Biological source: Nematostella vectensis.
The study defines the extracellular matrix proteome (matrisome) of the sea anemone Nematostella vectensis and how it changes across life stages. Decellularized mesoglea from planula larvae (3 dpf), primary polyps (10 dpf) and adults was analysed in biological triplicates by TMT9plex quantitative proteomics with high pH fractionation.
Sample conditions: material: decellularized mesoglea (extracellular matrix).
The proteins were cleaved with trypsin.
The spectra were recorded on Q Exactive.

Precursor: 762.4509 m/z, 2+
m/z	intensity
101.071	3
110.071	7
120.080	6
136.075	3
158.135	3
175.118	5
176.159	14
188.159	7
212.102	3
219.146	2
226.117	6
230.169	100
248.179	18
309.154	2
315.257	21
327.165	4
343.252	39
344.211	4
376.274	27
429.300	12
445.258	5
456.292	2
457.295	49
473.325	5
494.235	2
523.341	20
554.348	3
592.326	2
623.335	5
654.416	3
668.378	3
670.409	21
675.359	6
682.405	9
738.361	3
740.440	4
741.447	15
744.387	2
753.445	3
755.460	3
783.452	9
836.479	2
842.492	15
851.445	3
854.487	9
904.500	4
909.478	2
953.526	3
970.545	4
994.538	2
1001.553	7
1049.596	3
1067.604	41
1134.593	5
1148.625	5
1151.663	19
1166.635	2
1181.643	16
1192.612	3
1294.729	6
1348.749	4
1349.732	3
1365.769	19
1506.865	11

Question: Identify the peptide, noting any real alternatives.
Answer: [+229.1629]-LNPQTAFFK[+229.1629] (very strong)

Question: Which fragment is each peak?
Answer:
y1	376.27
y2	523.34
y3	670.41
y4	741.45
y5	842.49
y6	970.55
y7	1067.60
y8	1181.64
b1	343.25
b2	457.30
b3	554.35
b4	682.41
b5	783.45
b6	854.49
b7	1001.55
b8	1148.63
y6-NH3	953.53
y7-H2O	1049.60
b6-H2O	836.48
a1	315.26
a2	429.30
a5	755.46
precursor-H2O++	753.45
NP internal	212.10
PQ internal	226.12
PQT-H2O internal	309.15
PQT internal	327.17
Imm-Q	101.07
Imm-F	120.08
tag ion	230.17

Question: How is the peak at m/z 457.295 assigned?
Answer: That peak, m/z 457.295, is b2: the first 2 residues (LN), charge 1+.

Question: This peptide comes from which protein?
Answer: Sterol carrier protein 2 (NEMVEDRAFT_v1g207642, A7S6P2), residues 502 to 510.

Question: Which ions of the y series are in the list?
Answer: y1, y2, y3, y4, y5, y6, y7 and y8.

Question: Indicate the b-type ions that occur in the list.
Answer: b1, b2, b3, b4, b5, b6, b7 and b8.